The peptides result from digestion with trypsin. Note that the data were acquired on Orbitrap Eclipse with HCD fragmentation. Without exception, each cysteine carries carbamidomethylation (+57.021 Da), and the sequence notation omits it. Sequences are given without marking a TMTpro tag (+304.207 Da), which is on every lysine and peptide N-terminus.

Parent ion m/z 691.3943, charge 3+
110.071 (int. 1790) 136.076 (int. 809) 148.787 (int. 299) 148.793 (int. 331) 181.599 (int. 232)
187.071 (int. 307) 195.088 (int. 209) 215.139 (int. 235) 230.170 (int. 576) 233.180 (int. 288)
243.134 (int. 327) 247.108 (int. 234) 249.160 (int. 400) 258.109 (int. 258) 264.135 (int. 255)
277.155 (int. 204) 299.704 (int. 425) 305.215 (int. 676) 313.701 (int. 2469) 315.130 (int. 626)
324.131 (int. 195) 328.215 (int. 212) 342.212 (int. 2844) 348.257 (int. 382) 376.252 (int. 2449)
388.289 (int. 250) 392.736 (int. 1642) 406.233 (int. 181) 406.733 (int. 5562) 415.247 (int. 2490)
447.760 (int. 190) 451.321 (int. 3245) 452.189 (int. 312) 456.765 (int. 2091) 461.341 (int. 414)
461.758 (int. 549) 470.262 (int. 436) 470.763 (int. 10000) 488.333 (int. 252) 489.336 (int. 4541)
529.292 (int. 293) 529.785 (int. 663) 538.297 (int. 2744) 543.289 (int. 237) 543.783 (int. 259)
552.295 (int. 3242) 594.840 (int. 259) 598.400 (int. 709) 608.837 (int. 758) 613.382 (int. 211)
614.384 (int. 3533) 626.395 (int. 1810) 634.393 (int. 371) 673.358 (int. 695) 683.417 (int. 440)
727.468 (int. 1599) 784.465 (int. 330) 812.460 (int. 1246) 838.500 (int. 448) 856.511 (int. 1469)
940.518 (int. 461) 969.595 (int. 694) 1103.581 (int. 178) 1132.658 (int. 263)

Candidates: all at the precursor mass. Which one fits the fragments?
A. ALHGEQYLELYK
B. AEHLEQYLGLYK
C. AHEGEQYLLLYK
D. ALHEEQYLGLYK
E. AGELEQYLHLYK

A
Matching b and y ions: 20 for A, 8 for B, 5 for C, 11 for D and 5 for E.

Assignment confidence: firm
Assigned peaks: immonium H at 110.071; immonium Y at 136.076; internal GE at 187.071; internal HG at 195.088; internal LE-CO at 215.139; internal LE at 243.134; internal YL-CO at 249.160; internal EQ at 258.109; internal YL at 277.155; intact tag at 305.215; b3^2 at 313.701; internal GEQ at 315.130; internal HGE at 324.131; b4^2 at 342.212; a1 at 348.257; b1 at 376.252; b5^2 at 406.733; y1 at 451.321; internal HGEQ at 452.189; a2 at 461.341; b6-H2O^2 at 461.758; b6^2 at 470.763; b2 at 489.336; b7-H2O^2 at 543.289; b7-NH3^2 at 543.783; b7^2 at 552.295; a3 at 598.400; b8^2 at 608.837; y2 at 614.384; b3 at 626.395; b9^2 at 673.358; b4 at 683.417; y3 at 727.468; a5 at 784.465; b5 at 812.460; y4-H2O at 838.500; y4 at 856.511; b6 at 940.518; y5 at 969.595; b7 at 1103.581; y6 at 1132.658